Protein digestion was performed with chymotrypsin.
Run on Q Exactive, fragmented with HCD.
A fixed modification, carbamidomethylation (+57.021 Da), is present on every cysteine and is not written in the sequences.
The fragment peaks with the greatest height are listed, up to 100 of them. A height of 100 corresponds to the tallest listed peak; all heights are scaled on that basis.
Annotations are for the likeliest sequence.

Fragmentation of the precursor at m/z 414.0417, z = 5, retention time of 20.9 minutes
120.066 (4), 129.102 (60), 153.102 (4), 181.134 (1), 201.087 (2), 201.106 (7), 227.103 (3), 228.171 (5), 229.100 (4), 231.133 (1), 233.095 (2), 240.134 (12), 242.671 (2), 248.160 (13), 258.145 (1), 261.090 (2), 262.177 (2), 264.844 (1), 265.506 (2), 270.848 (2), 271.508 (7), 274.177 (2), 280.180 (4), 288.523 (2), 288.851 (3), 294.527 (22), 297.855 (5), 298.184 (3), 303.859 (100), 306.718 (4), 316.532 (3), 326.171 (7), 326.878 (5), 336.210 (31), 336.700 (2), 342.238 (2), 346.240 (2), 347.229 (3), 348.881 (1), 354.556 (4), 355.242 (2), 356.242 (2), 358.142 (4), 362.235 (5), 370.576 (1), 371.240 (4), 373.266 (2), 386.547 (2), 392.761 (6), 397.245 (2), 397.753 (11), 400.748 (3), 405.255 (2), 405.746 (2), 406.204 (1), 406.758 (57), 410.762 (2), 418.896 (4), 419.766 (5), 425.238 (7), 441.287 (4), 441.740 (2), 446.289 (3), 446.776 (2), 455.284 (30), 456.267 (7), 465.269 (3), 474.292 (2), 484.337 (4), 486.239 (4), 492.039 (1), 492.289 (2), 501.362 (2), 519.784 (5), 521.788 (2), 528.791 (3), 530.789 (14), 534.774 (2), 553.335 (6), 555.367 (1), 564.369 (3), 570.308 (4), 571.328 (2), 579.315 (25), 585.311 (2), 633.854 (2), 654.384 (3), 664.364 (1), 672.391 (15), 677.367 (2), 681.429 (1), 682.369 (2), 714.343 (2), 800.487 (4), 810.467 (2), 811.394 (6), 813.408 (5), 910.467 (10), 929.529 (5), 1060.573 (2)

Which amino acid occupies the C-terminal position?
Threonine, T.

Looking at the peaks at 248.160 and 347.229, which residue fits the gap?
Gap of 99.069 observed, consistent with residue mass 99.068 for valine (V).

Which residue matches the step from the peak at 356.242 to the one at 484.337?
The difference is 128.095, which corresponds to lysine (K), residue mass 128.095.

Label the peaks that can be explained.
120.066 (y1) | 248.160 (y2) | 347.229 (y3) | 672.391 (y6) | 336.700 (y6++) | 800.487 (y7) | 400.748 (y7++) | 929.529 (y8) | 465.269 (y8++) | 1060.573 (y9) | 530.789 (y9++) | 579.315 (y10++) | 386.547 (y10+++) | 418.896 (y11+++) | 356.242 (b3) | 484.337 (b4) | 242.671 (b4++) | 306.718 (b5++) | 371.240 (b6++) | 406.758 (b7++) | 271.508 (b7+++) | 455.284 (b8++) | 303.859 (b8+++) | 336.210 (b9+++) | 633.854 (b11++) | 231.133 (y2-NH3) | 654.384 (y6-H2O) | 456.267 (y8-H2O++) | 521.788 (y9-H2O++) | 570.308 (y10-H2O++) | 362.235 (b6-H2O++) | 397.753 (b7-H2O++) | 446.776 (b8-NH3++) | 201.087 (int EA) | 201.106 (int PM-CO) | 227.103 (int PE) | 228.171 (int VK) | 229.100 (int PM) | 233.095 (int ME-CO) | 240.134 (int KE-H2O) | 258.145 (int KE) | 261.090 (int ME) | 326.171 (int PEV) | 358.142 (int PME) | 425.238 (int PEVV) | 486.239 (int PMEK) | 553.335 (int PEVVK)

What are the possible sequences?
#1 RKAKKEAPPMEKPEVVKT | 0.99

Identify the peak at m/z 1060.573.
The signal at m/z 1060.573 is annotated y9: the last 9 residues (MEKPEVVKT), charge 1+.